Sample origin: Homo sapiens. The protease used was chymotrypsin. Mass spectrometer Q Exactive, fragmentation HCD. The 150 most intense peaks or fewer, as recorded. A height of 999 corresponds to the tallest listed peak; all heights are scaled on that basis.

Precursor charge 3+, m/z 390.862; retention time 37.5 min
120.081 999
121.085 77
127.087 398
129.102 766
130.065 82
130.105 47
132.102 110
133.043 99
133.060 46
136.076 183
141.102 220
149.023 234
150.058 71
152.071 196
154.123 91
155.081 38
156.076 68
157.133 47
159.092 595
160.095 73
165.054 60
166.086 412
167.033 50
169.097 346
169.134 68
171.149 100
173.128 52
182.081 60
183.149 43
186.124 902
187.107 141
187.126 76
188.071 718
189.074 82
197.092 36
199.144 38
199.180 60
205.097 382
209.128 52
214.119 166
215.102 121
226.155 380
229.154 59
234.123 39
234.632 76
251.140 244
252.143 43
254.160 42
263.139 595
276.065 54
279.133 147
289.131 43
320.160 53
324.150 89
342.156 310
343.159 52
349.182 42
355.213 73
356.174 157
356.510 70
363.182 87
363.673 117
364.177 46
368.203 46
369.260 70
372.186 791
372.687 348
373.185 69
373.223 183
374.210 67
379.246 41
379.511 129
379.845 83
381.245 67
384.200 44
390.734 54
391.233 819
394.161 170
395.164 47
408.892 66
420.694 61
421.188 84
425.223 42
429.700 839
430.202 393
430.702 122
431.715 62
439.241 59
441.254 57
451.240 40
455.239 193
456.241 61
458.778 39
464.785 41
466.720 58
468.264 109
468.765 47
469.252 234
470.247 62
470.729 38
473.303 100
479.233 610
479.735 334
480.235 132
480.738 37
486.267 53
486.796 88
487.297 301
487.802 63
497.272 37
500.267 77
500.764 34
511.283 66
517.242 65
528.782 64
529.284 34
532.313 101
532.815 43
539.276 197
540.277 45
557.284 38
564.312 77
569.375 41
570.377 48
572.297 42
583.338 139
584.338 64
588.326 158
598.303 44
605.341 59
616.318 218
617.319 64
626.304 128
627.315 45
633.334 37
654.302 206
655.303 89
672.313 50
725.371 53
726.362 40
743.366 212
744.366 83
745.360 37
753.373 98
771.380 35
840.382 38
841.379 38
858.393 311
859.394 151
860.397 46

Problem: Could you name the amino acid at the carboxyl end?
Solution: Tryptophan (W)

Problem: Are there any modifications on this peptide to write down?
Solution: Yes, the peptide is modified: carbamidomethylation on C5.

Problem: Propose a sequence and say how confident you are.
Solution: NVVDC[Carbamidomethyl]KLHW 0.99

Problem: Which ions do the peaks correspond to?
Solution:
133.04  imm C(cam)
159.09  imm W
160.10  imm W 13C
186.12  a2
187.13  a2 13C
197.09  b2-NH3
205.10  y1
214.12  b2
342.16  y2
343.16  y2 13C
363.67  y5-NH3²⁺
364.18  y5-NH3²⁺ 13C
372.19  y5²⁺
372.69  y5²⁺ 13C
373.19  y5²⁺ 13C2
379.25  int KLH
420.69  y6-H2O²⁺
421.19  y6-NH3²⁺
429.70  y6²⁺
430.20  y6²⁺ 13C
430.70  y6²⁺ 13C2
455.24  y3
456.24  y3 13C
479.23  y7²⁺
479.74  y7²⁺ 13C
480.24  y7²⁺ 13C2
480.74  y7²⁺ 13C3
517.24  int DC[Carbamidomethyl]KL
539.28  int C[Carbamidomethyl]KLH
540.28  int C[Carbamidomethyl]KLH 13C
583.34  y4
584.34  y4 13C
743.37  y5
744.37  y5 13C
840.38  y6-H2O
841.38  y6-H2O 13C
858.39  y6
859.39  y6 13C
860.40  y6 13C2

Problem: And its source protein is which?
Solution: Eukaryotic translation initiation factor 3 subunit B (EIF3B, P55884), residues 511 to 519.

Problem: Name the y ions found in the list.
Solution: y1, y2, y3, y4, y5, y6 and y7.